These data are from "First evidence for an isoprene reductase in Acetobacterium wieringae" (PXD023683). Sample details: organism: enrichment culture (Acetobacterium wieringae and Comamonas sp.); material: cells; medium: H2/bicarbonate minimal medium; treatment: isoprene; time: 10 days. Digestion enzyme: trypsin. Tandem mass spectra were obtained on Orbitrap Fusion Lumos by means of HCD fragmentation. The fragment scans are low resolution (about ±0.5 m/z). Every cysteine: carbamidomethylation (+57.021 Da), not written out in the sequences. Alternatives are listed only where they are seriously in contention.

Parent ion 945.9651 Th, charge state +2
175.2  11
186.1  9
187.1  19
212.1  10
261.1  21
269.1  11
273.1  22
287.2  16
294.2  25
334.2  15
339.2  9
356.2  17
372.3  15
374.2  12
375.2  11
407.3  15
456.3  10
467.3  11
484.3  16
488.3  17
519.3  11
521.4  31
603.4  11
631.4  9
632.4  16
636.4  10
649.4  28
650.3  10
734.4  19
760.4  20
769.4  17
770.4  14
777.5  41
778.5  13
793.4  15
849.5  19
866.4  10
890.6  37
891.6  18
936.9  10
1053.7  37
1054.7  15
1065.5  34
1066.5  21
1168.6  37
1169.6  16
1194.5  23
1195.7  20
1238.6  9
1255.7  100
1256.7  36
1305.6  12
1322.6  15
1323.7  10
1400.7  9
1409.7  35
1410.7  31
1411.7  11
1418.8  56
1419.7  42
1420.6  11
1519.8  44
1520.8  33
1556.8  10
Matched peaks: y2+ = 294.2, y3+ = 407.3, y4+ = 521.4, y5+ = 649.4, y6+ = 777.5, y7+ = 890.6, y8+ = 1053.7, y9+ = 1168.6, y10+ = 1255.7, y11+ = 1418.8, y12+ = 1519.8, b2+ = 187.1, b4+ = 372.3, b6+ = 636.4, y5-H2O+ = 631.4, y5-NH3+ = 632.4, y10-NH3+ = 1238.6, b5-NH3+ = 456.3, y6-NH3+ or y12++ = 760.4, p-H2O++ = 936.9, y5+ isotope = 650.3, y6+ isotope = 778.5, y7+ isotope = 891.6, y8+ isotope = 1054.7, y9+ isotope = 1169.6, y10+ isotope = 1256.7, y11+ isotope = 1419.7, y12+ isotope = 1520.8
Candidates, best first:
#1 VSGQTYSDYLQQNIFK (0.99)
PTMs: none | Monoisotopic mass: 1889.9159 Da | Error: -0.2 ppm | Intensity explained: 57% | Bonds covered: 12 of 15 | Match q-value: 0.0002 | Observed mass: 1889.916 Da